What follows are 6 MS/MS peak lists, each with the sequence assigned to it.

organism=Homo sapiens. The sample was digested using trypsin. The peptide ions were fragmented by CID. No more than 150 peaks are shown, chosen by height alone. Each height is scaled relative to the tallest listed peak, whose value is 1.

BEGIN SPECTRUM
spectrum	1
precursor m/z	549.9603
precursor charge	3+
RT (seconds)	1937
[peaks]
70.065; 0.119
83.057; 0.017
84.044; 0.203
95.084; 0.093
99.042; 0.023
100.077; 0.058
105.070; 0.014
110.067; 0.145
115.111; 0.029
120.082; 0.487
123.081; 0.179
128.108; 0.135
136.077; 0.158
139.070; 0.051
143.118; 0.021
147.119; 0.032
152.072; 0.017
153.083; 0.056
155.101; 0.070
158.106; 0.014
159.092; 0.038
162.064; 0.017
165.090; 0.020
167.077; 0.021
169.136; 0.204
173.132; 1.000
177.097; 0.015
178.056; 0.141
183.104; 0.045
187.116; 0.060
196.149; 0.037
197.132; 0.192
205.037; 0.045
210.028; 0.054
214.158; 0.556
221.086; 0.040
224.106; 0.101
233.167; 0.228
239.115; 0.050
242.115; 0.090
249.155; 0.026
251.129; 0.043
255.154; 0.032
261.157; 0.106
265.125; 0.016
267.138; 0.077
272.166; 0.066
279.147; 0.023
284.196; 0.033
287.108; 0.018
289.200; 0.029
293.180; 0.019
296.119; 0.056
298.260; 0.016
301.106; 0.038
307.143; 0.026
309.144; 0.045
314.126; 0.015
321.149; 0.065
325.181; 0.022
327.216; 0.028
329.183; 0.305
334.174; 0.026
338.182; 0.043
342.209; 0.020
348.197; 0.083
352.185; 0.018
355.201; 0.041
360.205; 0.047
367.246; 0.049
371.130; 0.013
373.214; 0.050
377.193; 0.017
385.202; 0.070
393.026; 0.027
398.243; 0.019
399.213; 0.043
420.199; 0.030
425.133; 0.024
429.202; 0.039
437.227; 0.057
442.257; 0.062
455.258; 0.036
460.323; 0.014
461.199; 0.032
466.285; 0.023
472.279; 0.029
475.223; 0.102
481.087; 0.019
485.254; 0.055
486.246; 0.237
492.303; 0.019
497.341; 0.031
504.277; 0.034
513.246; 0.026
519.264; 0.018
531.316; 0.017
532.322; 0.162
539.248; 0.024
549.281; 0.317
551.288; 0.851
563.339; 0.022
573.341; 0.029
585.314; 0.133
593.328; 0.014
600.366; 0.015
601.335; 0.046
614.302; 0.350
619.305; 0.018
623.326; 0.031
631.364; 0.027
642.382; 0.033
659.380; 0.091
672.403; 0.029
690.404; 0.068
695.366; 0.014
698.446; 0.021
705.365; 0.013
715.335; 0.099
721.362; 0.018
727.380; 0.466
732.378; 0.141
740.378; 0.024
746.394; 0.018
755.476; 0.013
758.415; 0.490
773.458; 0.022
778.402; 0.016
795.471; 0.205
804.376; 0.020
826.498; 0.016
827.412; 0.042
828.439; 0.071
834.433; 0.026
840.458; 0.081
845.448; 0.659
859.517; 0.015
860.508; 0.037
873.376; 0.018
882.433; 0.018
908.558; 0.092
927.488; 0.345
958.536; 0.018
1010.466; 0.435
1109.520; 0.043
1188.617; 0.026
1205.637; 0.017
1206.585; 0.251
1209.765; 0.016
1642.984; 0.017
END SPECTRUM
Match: TVQIPVYDFVSHSR
Confidence: 0.99
Mods: none
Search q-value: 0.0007
Marked peaks: 120.082 is imm(F), 1010.466 is y8, 329.183 is b3, 1206.585 is y10, 486.246 is y4, 84.044 is imm(Q-NH3), 136.077 is imm(Y), 732.378 is y6, 585.314 is y5, 70.065 is imm(P), 442.257 is b4, 1109.520 is y9, 399.213 is y3, 334.174 is internal FVS

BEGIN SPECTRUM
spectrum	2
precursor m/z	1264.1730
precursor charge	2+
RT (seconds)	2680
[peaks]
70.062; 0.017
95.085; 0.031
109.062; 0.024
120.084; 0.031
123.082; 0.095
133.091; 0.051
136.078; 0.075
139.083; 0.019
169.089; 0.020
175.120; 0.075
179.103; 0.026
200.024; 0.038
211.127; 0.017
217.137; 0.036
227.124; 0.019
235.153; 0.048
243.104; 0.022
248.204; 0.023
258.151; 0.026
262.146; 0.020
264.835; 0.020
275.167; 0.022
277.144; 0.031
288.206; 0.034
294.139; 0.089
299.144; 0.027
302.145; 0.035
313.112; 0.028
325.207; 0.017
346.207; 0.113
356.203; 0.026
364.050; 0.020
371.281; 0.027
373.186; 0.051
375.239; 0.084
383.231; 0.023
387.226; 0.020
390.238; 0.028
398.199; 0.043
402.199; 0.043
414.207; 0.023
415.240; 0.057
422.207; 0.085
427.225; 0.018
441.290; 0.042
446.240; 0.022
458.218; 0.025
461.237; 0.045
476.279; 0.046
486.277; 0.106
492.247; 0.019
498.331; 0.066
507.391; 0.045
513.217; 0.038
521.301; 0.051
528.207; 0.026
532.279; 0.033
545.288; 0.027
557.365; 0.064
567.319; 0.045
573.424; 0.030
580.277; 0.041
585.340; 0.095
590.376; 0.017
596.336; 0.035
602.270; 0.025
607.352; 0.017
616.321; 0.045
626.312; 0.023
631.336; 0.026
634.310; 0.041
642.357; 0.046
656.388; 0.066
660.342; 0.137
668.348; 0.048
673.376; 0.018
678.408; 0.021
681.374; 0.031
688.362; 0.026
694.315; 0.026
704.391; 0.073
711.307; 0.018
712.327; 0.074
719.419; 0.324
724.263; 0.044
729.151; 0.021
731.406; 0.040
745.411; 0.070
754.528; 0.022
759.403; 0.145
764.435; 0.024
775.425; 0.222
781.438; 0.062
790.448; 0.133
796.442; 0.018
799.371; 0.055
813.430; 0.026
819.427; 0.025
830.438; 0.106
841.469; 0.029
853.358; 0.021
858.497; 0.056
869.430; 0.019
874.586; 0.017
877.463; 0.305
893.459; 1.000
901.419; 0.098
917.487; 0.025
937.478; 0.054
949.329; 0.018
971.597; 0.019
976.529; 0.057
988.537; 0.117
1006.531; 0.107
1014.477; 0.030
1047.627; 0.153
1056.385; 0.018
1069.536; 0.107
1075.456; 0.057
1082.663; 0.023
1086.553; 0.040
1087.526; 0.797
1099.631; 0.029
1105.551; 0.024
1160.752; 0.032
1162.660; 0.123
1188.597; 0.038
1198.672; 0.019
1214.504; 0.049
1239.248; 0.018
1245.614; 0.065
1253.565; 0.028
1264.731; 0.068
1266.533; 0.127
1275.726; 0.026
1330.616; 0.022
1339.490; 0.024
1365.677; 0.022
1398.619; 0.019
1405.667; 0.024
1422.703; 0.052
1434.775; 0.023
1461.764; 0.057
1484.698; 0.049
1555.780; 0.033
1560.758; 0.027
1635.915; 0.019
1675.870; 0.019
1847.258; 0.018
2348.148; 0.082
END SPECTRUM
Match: SLLM(ox)AGAVASSTFLGVIPQFVQM(ox)K
Confidence: 0.90
Mods: oxidation on M4 and oxidation on M23
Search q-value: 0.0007
Marked peaks: 893.459 is y7, 1087.526 is b12-H2O, 759.403 is b8, 660.342 is b7, 1006.531 is y8, 830.438 is b9, 422.207 is y3, 1422.703 is b15, 373.186 is internal PQF, 668.348 is y5, 461.237 is b4, 731.406 is a8, 596.336 is b7-CH4SO, 532.279 is b5, 120.084 is imm(F), 1275.726 is y11, 917.487 is b10, 1105.551 is b12, 70.062 is imm(P)

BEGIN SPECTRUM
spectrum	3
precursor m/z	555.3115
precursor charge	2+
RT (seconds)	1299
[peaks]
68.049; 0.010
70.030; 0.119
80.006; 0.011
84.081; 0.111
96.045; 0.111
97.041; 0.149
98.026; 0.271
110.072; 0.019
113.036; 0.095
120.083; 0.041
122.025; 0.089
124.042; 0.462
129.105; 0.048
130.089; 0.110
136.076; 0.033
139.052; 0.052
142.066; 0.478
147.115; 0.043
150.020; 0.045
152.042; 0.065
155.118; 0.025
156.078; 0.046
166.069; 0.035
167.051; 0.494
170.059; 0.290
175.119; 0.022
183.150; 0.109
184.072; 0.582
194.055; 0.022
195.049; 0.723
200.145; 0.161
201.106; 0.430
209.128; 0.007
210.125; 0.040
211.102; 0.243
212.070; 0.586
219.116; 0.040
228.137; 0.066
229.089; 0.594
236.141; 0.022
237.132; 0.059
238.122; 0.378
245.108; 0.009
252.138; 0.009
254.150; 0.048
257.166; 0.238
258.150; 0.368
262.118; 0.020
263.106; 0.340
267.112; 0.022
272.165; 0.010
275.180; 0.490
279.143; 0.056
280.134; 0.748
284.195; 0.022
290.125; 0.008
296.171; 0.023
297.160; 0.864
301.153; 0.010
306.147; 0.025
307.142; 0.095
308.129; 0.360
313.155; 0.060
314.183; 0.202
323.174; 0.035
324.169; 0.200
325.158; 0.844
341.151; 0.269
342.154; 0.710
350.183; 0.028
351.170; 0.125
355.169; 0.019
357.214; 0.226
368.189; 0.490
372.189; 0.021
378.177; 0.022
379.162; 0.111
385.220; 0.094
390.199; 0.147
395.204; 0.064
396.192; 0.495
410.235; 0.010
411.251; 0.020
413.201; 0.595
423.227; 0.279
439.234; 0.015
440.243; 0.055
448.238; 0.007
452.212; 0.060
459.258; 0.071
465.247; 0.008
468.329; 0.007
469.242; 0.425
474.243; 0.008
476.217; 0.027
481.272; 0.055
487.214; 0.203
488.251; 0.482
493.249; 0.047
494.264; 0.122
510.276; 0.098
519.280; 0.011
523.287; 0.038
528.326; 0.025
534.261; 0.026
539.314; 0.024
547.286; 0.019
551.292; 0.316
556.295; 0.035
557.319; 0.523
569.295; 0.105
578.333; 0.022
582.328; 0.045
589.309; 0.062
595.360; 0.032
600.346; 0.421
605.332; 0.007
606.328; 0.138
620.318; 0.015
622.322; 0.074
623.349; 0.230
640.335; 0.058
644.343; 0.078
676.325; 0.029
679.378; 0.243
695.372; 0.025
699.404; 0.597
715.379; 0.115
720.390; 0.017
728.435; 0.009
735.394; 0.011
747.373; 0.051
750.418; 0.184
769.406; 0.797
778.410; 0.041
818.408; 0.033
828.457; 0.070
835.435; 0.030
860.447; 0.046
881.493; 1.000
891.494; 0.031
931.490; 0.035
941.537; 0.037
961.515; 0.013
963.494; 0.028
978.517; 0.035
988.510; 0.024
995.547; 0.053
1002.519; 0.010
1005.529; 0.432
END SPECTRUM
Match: NNLAPLPDQK
Confidence: 0.90
Mods: none
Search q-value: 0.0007
Marked peaks: 881.493 is y8, 229.089 is b2, 212.070 is b2-NH3, 396.192 is b4-NH3, 469.242 is y4-H2O, 600.346 is y5, 679.378 is y6-H2O, 623.349 is b6, 314.183 is a3, 324.169 is b3-H2O, 750.418 is y7-H2O, 390.199 is y3, 606.328 is b6-NH3, 84.081 is imm(K-NH3), 510.276 is b5, 395.204 is b4-H2O, 995.547 is y9, 493.249 is b5-NH3, 582.328 is y5-H2O, 147.115 is y1, 978.517 is y9-NH3, 818.408 is b8-NH3, 595.360 is a6, 835.435 is b8, 963.494 is b9, 372.189 is y3-H2O, 720.390 is b7, 605.332 is b6-H2O

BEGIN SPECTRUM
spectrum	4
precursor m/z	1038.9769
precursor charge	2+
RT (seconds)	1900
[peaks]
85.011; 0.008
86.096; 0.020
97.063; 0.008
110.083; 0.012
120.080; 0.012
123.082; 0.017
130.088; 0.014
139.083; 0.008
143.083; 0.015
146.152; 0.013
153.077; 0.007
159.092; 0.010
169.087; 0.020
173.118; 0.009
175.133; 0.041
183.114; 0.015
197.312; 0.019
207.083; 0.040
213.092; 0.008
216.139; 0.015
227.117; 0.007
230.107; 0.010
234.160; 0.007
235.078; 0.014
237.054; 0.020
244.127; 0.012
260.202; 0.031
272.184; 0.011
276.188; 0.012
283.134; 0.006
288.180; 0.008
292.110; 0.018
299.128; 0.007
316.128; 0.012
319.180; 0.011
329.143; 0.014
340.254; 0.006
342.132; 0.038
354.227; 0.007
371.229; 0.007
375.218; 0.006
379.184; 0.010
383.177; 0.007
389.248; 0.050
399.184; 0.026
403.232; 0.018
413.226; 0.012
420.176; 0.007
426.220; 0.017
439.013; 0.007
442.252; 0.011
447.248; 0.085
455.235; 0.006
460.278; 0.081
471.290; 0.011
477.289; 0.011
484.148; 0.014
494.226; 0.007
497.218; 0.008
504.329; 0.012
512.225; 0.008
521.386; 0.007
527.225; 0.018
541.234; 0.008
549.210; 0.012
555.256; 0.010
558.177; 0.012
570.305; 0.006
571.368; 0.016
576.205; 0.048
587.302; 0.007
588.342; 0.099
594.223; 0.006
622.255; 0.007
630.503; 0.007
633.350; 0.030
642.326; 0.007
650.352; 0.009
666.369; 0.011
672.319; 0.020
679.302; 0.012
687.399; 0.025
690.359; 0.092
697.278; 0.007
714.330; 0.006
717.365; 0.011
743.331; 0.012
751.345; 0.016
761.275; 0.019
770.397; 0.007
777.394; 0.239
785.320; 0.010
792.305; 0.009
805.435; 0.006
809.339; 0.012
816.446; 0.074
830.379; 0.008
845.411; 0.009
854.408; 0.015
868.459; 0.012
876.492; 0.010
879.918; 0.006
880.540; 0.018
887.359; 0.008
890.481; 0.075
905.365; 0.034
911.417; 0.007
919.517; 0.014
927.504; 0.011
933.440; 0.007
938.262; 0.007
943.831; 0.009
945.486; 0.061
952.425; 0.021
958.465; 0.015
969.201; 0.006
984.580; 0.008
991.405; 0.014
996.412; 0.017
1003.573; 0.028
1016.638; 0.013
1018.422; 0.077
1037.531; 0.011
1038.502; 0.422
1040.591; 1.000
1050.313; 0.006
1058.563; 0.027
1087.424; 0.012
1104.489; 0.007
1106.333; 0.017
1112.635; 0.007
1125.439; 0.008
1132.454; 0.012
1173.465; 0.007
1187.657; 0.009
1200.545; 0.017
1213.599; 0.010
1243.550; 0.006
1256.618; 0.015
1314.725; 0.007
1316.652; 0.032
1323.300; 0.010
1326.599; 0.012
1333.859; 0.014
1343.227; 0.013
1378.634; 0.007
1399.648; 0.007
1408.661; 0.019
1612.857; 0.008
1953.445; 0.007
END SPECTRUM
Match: M(ox)SPDEGQEELEEVQAELK
Confidence: 0.99
Mods: oxidation on M1
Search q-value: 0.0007
Marked peaks: 588.342 is y5, 460.278 is y4, 816.446 is y7, 945.486 is y8, 576.205 is b5, 207.083 is a2, 1316.652 is y11, 260.202 is y2, 1058.563 is y9, 687.399 is y6, 86.096 is imm(L/I), 761.275 is b7, 130.088 is y1-NH3, 235.078 is b2, 558.177 is b5-H2O, 1132.454 is b10, 371.229 is y3-H2O, 697.278 is b7-CH4SO

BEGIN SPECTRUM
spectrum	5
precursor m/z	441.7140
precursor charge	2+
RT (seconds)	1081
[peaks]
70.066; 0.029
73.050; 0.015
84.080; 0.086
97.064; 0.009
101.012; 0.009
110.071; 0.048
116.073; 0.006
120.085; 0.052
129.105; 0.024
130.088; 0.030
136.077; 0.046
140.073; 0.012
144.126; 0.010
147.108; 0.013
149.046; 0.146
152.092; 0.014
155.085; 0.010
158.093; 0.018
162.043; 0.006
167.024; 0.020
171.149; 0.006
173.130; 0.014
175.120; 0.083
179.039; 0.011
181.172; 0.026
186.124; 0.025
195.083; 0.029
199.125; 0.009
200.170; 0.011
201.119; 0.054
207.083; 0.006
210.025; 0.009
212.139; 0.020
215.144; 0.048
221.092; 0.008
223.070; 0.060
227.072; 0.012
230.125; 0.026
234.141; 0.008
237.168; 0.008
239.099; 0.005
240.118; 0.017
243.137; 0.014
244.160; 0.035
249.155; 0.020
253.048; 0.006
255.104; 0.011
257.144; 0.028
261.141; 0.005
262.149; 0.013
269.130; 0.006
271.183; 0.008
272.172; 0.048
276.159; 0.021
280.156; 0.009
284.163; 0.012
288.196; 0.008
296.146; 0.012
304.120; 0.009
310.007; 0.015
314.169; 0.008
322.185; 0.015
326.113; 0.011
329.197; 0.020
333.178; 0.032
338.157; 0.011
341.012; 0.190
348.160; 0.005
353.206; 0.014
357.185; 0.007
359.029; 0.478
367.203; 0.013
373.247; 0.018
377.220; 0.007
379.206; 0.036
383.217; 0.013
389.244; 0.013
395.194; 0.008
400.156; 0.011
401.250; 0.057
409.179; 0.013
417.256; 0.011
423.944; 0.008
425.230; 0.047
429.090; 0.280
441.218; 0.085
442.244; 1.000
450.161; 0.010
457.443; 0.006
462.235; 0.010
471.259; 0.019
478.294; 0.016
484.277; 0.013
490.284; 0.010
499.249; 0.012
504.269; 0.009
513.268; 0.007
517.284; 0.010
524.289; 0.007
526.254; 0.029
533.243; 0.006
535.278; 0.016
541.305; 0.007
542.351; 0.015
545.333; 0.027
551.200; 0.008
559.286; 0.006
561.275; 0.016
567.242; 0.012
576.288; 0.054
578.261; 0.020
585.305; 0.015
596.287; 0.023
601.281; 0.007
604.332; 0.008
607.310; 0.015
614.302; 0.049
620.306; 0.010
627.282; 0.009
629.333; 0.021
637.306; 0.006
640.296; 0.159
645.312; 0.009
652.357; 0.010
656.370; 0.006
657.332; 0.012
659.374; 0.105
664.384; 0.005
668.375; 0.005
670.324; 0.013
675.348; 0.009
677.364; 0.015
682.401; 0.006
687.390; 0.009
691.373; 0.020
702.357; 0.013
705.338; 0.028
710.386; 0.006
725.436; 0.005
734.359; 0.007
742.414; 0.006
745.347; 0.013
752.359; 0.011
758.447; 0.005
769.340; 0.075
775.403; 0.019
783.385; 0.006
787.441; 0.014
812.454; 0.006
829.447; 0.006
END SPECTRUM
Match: LENM(ox)GFR
Confidence: 0.90
Mods: oxidation on M4
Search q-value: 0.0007
Marked peaks: 640.296 is y5, 175.120 is y1, 769.340 is y6, 120.085 is imm(F), 215.144 is a2, 379.206 is y3, 526.254 is y4, 705.338 is y6-CH4SO, 158.093 is y1-NH3, 322.185 is y2, 243.137 is b2, 357.185 is b3

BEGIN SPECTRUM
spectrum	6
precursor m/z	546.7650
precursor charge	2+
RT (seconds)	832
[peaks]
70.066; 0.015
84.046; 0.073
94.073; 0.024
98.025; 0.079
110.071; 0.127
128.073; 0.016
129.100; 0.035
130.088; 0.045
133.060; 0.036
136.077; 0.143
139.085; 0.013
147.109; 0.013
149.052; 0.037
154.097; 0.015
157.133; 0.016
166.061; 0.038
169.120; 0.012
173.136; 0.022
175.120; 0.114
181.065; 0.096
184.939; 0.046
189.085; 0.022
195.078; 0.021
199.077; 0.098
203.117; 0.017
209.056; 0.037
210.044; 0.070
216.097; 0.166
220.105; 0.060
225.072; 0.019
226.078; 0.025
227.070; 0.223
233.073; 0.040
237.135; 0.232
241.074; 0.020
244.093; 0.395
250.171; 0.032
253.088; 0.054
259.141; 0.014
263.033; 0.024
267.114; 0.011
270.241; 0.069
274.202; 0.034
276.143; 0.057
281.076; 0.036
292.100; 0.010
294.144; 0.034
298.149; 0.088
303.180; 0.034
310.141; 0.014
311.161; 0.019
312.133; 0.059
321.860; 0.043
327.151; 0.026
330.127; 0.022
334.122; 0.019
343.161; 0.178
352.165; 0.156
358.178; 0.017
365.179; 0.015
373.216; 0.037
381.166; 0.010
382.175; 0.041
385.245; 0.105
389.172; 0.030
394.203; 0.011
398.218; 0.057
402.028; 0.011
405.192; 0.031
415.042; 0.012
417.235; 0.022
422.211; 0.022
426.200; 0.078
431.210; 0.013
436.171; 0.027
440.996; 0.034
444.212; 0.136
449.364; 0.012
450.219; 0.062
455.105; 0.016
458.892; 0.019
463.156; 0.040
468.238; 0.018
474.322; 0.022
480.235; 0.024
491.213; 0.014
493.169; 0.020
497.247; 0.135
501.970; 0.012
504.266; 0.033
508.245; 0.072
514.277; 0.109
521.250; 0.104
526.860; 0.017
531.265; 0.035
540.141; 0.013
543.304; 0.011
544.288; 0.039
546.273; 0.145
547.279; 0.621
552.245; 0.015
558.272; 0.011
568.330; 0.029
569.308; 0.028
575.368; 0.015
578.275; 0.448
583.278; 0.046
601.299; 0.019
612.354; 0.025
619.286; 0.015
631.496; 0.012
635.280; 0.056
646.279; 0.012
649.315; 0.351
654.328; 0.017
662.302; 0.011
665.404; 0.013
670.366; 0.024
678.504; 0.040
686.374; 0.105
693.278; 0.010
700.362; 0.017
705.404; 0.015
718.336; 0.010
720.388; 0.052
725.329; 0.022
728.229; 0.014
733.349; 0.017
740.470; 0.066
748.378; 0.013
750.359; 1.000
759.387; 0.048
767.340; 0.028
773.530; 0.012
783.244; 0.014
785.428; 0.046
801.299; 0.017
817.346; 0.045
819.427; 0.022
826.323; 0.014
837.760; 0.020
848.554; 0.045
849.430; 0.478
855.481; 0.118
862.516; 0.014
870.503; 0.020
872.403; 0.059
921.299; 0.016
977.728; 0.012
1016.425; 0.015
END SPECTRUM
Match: DQVTAGAM(ox)QR
Confidence: 0.99
Mods: oxidation on M8
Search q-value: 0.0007
Marked peaks: 750.359 is y7, 849.430 is y8, 578.275 is y5, 244.093 is b2, 649.315 is y6, 227.070 is b2-NH3, 343.161 is b3, 216.097 is a2, 444.212 is b4, 175.120 is y1, 514.277 is y5-CH4SO, 521.250 is y4, 426.200 is b4-H2O, 84.046 is imm(Q-NH3), 450.219 is y3, 785.428 is y8-CH4SO, 303.180 is y2